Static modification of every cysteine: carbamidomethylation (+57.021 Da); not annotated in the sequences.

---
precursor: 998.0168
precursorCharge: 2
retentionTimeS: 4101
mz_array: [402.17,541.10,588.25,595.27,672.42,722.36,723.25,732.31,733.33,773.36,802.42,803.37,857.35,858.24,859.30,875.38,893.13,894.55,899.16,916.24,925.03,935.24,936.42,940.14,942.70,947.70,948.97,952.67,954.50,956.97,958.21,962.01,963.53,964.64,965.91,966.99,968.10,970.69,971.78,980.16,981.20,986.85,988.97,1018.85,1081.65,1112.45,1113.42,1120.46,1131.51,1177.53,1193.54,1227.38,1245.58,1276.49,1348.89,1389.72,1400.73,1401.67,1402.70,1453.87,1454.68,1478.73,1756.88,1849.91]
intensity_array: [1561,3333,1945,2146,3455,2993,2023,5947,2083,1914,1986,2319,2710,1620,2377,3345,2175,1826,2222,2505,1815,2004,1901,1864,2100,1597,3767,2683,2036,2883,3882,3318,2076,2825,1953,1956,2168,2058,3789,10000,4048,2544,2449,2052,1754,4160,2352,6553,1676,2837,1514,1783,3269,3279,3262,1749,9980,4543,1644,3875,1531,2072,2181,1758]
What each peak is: y(10) 1120.46 | y(6) 732.31 | b(8) 875.38 | y(12) 1276.49 | b(12)-H2O 1245.58 | b(8)-H2O 857.35 | p-H2O^2 988.97 | y(7) 803.37 | y(6) iso1 733.33 | b(14) 1478.73 | y(17)^2 954.50 | b(5)-H2O 588.25 | y(13) 1389.72 | b(8)-H2O iso1 858.24
Proposed peptide: SLYEILGVESTASQQEIK - very likely
Modifications: none
Elemental formula: C87H143N21O32
Calculated monoisotopic mass: 1994.0208 Da
Observed mass: 1994.019 Da
Stretches of unproven order: L2-I5, G7-V8, E9-T11, S13-Q14, Q15-K18

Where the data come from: Digestion of the proteins employed trypsin. The experiment used CID for fragmentation. Fragment masses are of low resolution, good to about 0.5 m/z.